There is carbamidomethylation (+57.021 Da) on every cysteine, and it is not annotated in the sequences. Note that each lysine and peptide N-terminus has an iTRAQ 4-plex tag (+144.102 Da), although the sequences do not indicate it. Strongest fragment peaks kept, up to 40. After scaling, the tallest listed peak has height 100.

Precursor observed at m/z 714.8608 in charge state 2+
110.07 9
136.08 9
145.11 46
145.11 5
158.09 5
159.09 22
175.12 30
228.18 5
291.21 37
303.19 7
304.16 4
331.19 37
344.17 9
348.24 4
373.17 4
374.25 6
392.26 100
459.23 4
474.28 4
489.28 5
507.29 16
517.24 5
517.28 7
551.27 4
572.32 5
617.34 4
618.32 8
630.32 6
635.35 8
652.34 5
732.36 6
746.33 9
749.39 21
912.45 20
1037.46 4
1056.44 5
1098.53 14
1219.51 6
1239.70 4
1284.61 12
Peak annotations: 291.21 [y1 +K] | 392.26 [y2 +T] | 507.29 [y3 +D] | 635.35 [y4 +Q] | 749.39 [y5 +N] | 912.45 [y6 +Y] | 1098.53 [y7 +W] | 331.19 [b1 +W] | 1037.46 [b6] | 374.25 [y2-H2O] | 489.28 [y3-H2O] | 617.34 [y4-H2O] | 618.32 [y4-NH3] | 732.36 [y5-NH3] | 303.19 [a1] | 652.34 [a3] | 136.08 [imm. Y] | 159.09 [imm. W] | 145.11 [intact tag]
Top candidate: WWYNQDTK
Probability correct: 0.99
Mods: only the fixed ones | Monoisotopic mass: 1427.7077 Da | Error: -0.5 ppm | Explained intensity: 72% | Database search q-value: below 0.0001 | Species: Mus musculus | Measured neutral mass: 1427.707 Da

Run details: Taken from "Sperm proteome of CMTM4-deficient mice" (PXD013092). Sample organism: Mus musculus. Conditions of this sample: material: sperm; itraq mix: Cmtm4 knockout and wild type. Proteolytic enzyme: trypsin. The spectra were recorded on Q Exactive.